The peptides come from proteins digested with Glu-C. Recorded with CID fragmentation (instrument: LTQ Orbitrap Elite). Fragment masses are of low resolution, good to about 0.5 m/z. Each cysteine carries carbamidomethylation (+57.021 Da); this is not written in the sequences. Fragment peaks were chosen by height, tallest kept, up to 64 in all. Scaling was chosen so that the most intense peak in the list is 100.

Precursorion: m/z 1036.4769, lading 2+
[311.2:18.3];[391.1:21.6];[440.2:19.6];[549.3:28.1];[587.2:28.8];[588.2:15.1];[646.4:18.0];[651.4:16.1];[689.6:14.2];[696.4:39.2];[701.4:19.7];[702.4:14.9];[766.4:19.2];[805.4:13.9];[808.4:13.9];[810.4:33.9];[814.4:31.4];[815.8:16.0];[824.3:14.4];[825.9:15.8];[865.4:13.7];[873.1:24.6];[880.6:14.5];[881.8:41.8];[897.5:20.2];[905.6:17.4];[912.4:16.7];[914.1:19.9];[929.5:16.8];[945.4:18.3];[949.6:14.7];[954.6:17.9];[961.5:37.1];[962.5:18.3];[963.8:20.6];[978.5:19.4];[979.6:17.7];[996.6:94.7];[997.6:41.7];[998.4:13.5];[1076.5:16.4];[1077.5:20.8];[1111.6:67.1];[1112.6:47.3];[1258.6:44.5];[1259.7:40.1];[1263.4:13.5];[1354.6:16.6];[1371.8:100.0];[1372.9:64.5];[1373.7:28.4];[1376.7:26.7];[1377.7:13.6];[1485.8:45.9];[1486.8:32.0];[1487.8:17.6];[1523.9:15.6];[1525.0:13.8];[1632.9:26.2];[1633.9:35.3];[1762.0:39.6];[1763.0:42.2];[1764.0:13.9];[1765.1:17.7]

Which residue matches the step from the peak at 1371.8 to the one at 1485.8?
Peak-to-peak difference 114.0; matches asparagine (N), residue mass 114.0.

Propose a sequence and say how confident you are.
FCKLFNSVDFLNFEYE [99%]

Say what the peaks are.
1371.8 [b11]; 996.6 [b8]; 1111.6 [b9]; 1372.9 [b11 isotope]; 1112.6 [b9 isotope]; 1485.8 [b12]; 1258.6 [b10]; 1763.0 [b14 isotope]; 997.6 [b8 isotope]; 1259.7 [b10 isotope]; 1762.0 [b14]; 696.4 [b5]; 961.5 [y7]; 810.4 [b6]; 1486.8 [b12 isotope]; 814.4 [y6]; 587.2 [y4]; 549.3 [b4]; 1376.7 [y11]; 1632.9 [b13]; 897.5 [b7]; 701.4 [y5]; 440.2 [y3]; 978.5 [b8-18]; 311.2 [y2]; 962.5 [y7 isotope]; 1354.6 [b11-17]; 1076.5 [y8]; 1523.9 [y12]; 880.6 [b7-17]; 1525.0 [y12 isotope]; 1377.7 [y11 isotope]

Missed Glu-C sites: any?
1 altogether: after E14.

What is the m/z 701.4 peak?
The peak at m/z 701.4 belongs to y5, i.e. the last 5 residues (NFEYE), charge 1+.

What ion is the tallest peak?
Peak m/z 1371.8 -> b11: the first 11 residues (FCKLFNSVDFL), charge 1+.

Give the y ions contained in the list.
y2, y3, y4, y5, y6, y7, y8, y11 and y12.